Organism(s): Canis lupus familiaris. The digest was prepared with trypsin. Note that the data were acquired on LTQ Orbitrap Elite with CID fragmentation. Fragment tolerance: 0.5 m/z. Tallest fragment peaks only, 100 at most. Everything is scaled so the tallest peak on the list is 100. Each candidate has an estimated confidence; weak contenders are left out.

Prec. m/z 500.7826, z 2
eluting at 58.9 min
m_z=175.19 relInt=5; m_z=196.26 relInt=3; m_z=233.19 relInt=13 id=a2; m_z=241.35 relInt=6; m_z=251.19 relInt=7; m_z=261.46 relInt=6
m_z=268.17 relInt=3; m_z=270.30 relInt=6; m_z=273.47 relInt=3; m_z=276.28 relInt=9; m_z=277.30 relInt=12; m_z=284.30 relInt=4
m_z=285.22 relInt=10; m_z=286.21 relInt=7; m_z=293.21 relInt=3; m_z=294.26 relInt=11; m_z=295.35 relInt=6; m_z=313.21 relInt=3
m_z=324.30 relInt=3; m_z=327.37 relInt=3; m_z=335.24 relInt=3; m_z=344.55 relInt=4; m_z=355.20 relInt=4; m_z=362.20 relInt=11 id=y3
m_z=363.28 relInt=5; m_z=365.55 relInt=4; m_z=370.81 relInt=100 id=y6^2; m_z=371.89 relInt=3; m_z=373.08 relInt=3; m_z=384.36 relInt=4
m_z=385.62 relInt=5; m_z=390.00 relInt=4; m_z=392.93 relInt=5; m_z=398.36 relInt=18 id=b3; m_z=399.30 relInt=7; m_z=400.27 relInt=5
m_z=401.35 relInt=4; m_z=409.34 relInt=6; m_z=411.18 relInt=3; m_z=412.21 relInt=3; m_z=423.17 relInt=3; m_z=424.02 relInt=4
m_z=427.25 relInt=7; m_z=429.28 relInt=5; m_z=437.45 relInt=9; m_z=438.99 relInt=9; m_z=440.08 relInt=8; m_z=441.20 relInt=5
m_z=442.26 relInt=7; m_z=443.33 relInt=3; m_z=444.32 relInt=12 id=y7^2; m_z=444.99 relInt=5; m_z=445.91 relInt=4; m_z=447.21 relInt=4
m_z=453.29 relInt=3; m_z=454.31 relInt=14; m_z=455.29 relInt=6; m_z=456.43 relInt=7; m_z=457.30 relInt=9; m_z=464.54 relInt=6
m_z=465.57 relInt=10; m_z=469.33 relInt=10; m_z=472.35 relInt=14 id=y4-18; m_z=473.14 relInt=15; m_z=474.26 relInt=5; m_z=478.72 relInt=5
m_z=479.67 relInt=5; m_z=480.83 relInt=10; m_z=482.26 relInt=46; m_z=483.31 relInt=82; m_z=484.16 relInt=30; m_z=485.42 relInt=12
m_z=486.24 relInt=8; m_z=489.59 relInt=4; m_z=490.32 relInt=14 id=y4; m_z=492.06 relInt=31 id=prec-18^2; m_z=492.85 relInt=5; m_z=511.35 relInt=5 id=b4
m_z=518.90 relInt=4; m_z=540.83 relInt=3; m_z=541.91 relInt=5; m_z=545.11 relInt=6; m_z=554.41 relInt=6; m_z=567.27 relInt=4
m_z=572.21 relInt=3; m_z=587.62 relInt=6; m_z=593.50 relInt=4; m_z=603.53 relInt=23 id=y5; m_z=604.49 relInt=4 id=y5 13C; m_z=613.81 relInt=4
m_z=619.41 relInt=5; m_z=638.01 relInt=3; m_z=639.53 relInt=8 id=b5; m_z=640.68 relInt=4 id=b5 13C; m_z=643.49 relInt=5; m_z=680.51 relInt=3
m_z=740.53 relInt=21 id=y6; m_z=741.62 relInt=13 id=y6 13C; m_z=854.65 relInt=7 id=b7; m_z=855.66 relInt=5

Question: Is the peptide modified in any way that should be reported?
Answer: The answer is no.

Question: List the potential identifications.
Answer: LFHLQSQK
ID confidence: 99%

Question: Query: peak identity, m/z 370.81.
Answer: m/z 370.81 is due to y6^2, that is, the last 6 residues (HLQSQK), charge 2+.

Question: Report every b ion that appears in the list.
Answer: b3, b4, b5 and b7.

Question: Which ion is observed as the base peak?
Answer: m/z 370.81 represents y6^2, namely the last 6 residues (HLQSQK), charge 2+.

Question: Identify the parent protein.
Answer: Lymphocyte antigen 75 (CD302, A0A8C0N6J1), residues 75 to 82 (other genes whose proteins hold it: 2).